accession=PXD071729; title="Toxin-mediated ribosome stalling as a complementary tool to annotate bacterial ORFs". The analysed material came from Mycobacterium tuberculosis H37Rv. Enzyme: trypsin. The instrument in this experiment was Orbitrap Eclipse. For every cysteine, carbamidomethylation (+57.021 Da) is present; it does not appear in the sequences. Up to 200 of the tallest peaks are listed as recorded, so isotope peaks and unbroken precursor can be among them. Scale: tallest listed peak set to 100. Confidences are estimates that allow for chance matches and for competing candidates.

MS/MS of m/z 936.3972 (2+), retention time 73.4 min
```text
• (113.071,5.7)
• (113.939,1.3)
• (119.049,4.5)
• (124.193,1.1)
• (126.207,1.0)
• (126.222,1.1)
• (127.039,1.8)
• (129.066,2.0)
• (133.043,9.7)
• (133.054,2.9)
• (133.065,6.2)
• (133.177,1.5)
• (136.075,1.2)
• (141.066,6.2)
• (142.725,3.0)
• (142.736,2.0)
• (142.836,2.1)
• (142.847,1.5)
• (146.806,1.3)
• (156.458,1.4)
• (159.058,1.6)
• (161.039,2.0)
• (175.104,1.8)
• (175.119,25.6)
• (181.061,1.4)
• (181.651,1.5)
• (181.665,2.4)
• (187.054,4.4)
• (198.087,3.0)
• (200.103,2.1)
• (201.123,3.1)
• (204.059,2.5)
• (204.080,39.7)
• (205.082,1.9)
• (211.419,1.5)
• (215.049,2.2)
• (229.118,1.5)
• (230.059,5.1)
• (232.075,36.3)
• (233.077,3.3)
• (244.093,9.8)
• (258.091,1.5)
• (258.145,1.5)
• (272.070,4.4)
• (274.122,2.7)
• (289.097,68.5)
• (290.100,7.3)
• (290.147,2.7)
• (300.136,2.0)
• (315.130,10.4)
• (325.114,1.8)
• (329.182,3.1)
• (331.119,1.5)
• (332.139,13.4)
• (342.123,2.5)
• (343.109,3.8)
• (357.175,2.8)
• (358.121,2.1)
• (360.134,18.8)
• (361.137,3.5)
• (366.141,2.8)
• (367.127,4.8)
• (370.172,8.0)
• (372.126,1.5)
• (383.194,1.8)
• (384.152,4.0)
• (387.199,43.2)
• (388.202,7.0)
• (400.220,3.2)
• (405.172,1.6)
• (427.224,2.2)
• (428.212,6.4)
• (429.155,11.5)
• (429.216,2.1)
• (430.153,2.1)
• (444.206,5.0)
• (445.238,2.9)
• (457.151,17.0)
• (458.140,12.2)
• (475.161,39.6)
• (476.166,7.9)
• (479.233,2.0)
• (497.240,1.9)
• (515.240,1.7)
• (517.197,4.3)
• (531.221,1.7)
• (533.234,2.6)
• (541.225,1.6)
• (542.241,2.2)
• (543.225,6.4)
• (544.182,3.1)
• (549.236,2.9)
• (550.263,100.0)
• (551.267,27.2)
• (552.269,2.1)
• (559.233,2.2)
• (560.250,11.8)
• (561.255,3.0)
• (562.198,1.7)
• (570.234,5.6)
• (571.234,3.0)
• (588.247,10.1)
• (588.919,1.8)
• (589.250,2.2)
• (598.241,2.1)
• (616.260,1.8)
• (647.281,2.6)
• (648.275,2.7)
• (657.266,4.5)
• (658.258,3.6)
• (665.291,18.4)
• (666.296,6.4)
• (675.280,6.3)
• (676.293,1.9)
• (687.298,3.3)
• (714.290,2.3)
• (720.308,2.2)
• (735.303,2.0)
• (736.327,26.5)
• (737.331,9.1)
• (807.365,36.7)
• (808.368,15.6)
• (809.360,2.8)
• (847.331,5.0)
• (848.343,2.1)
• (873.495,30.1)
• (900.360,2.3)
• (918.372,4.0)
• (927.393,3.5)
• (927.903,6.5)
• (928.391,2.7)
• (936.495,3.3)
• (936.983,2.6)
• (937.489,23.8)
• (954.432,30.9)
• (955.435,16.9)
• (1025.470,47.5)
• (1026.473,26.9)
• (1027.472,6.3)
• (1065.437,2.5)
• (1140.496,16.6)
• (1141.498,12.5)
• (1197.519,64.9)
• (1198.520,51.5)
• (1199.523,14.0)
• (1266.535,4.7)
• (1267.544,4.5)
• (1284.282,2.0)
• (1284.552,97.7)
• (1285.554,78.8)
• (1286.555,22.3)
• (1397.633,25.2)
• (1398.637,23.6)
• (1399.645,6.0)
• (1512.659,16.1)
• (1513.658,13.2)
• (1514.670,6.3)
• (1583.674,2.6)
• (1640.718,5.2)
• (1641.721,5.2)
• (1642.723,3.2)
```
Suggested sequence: CAGADLSGDAFAADYPDR, 99%
Mass error: +0.3 ppm | Share of listed intensity explained: 82% | Bond coverage: 16 of 17 | Source protein: Probable enoyl-CoA hydratase EchA6 (echA6, P9WNP1) | Position in protein: 57-74 | Species: Mycobacterium tuberculosis | Neutral mass: 1870.780 Da | Cleavage: one end was not made by the enzyme | Order not fixed by the main ion series: C1-A2
Peak assignments: 550.263: y4 | 1284.552: y12 | 1285.554: y12+i | 289.097: b3 | 1197.519: y11 | 1198.520: y11+i | 1025.470: y9 | 387.199: y3 | 204.080: a2 | 475.161: b5 | 807.365: y7 | 232.075: b2 | 954.432: y8 | 551.267: y4+i | 1026.473: y9+i | 736.327: y6 | 175.119: y1 | 1397.633: y13 | 1398.637: y13+i | 1286.555: y12+2i | 360.134: b4 | 665.291: y5 | 457.151: b5-18 | 955.435: y8+i | 1140.496: y10 | 1512.659: y14 | 808.368: y7+i | 1199.523: y11+2i | 332.139: a4 | 1513.658: y14+i | 1141.498: y10+i | 560.250: a6 | 315.130: internal AGAD | 588.247: b6 | 244.093: internal GAD | 133.043: a1 | 737.331: y6+i | 370.172: y3-17 | 476.166: b5+i | 290.100: b3+i | 388.202: y3+i | 666.296: y5+i | 675.280: b7 | 1514.670: y14+2i | 1027.472: y9+2i | 1399.645: y13+2i | 570.234: b6-18 | 1641.721: y16+i | 1640.718: y16 | 847.331: b9 | 1266.535: y12-18 | 1267.544: y12-18+i | 657.266: b7-18 | 918.372: b10 | 927.393: prec-18^2 | 361.137: b4+i | 233.077: b2+i | 1642.723: y16+2i | 201.123: internal LS | 571.234: b6-18+i | 561.255: a6+i | 357.175: internal GADL | 290.147: y2 | 533.234: y4-17 | 647.281: y5-18 | 1065.437: b11 | 342.123: b4-18 | 714.290: b8-18 | 900.360: b10-18 | 589.250: b6+i | 200.103: internal AGA | 552.269: y4+2i | 129.066: internal AG | 205.082: a2+i | 229.118: internal DL | 258.145: internal LSG | 136.075: imm(Y)